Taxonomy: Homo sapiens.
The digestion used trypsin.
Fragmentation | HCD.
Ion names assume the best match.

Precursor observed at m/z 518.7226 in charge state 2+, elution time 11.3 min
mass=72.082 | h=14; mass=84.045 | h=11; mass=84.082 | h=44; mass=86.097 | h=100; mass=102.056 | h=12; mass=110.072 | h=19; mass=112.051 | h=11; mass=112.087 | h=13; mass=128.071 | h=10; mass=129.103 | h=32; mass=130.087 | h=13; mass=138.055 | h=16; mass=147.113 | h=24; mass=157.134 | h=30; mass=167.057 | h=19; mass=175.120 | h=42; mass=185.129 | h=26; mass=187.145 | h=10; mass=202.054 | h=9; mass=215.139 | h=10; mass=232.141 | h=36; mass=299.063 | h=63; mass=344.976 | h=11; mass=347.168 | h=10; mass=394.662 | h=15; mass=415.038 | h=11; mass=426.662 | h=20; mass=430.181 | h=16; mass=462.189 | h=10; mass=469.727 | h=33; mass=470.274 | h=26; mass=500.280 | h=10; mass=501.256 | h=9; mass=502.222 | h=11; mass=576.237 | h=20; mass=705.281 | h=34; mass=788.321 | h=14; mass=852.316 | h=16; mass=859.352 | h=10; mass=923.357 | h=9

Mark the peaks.
175.120 → y1 +R
232.141 → y2 +G
347.168 → y3 +D
576.237 → y5 +ND
705.281 → y6 +E
852.316 → y7 +M(+15.99)
426.662 → y7++
923.357 → y8 +A
185.129 → b2 +IA
788.321 → y7-CH4SO
394.662 → y7-CH4SO++
859.352 → y8-CH4SO
157.134 → a2
84.045 → imm E-H2O
86.097 → imm L/I
102.056 → imm E
112.087 → imm R-NH3

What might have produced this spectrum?
  IAM(+15.99)ENDDGR (high, 99%)